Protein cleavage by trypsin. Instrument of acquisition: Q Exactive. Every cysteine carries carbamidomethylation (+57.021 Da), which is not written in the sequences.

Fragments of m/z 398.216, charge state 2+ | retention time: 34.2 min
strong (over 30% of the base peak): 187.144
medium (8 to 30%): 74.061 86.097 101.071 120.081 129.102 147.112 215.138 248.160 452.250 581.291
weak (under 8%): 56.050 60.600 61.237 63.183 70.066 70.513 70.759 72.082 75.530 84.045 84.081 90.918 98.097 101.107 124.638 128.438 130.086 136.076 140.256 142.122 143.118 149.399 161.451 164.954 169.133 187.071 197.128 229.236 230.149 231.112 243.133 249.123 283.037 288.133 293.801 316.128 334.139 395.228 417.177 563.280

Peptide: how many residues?
Residues: 7.

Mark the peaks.
y1 147.112, y2 248.160, y3 395.228, y4 452.250, y5 581.291, b2 215.138, y1-H2O 129.102, y1-NH3 130.086, y2-H2O 230.149, y5-H2O 563.280, b2-H2O 197.128, a1 74.061, a2 187.144, int(EG) 187.071, int(FT-H2O) 231.112, int(LE) 243.133, int(FT) 249.123, int(EGF-H2O) 316.128, int(EGF) 334.139, immonium E-H2O 84.045, immonium K-NH3 84.081, immonium L/I 86.097, immonium K 101.107, immonium F 120.081

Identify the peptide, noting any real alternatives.
TLEGFTK (firm, 99%)

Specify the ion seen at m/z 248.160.
m/z 248.160, ion y2, the last 2 residues (TK), charge 1+.

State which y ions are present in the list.
y1, y2, y3, y4 and y5.

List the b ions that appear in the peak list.
b2.